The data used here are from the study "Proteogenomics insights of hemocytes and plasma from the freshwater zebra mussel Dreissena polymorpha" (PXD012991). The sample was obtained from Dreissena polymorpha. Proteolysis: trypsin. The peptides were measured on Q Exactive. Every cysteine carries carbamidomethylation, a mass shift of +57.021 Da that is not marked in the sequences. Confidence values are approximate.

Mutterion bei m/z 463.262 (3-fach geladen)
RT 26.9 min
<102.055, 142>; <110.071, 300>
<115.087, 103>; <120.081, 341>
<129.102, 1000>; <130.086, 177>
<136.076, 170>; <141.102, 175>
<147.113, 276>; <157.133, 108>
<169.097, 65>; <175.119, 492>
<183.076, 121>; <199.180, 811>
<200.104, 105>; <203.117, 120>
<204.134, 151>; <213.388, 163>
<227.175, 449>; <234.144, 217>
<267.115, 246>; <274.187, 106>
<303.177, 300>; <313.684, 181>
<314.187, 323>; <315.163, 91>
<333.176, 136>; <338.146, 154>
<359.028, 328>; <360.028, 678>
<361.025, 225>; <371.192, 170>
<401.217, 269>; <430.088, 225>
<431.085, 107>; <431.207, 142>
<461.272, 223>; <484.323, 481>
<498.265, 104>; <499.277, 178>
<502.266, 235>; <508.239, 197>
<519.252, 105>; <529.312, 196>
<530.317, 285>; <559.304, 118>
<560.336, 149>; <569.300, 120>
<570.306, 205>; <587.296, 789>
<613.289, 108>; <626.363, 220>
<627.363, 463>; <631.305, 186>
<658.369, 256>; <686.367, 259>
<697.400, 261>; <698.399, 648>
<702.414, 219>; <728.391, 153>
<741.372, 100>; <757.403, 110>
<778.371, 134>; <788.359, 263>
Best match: RMLEGVAAVKEGK (0.99)
Backbone bonds with an ion: 8 of 12
Measured neutral mass: 1386.764 Da
Stretches of unproven order: R1-G5
Explained peaks: 147.113 (y1), 204.134 (y2), 333.176 (y3), 461.272 (y4), 560.336 (y5), 702.414 (y7), 587.296 (b5), 686.367 (b6), 757.403 (b7), 129.102 (y1-18), 130.086 (y1-17), 315.163 (y3-18), 559.304 (a5), 658.369 (a6), 102.055 (imm(E))